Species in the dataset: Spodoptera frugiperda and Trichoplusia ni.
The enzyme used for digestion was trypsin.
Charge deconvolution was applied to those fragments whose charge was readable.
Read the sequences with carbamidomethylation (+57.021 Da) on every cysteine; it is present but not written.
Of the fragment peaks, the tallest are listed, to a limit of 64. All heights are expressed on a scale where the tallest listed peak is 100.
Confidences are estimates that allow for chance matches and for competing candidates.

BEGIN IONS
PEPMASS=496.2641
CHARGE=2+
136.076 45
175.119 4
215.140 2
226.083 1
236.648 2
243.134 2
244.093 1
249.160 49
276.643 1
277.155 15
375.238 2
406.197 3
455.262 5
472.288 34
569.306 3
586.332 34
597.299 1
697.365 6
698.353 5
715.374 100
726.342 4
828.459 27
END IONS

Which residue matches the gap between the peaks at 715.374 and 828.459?
Difference 113.085, in line with leucine or isoleucine (L/I) (residue mass 113.084).

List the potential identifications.
YLENPSIR
How sure: confident

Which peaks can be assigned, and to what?
y6 = 715.374; a2 = 249.160; imm. Y = 136.076; y4 = 472.288; y5 = 586.332; y7 = 828.459; b2 = 277.155; y6-H2O = 697.365; y4-NH3 = 455.262; y6-NH3 = 698.353; y1 = 175.119; y5-NH3 = 569.306; b3 = 406.197; int. LE = 243.134; y4^2 = 236.648; y3 = 375.238; int. LE-CO = 215.140; int. EN = 244.093; int. EN-H2O = 226.083

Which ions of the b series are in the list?
b2 and b3.

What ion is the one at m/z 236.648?
m/z: 236.648 | Ion: y4^2 | Description: the last 4 residues (PSIR), charge 2+

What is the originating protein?
ATP-dependent RNA helicase (LOC113502953, A0A7E5WII5, Trichoplusia ni), residues 310 to 317.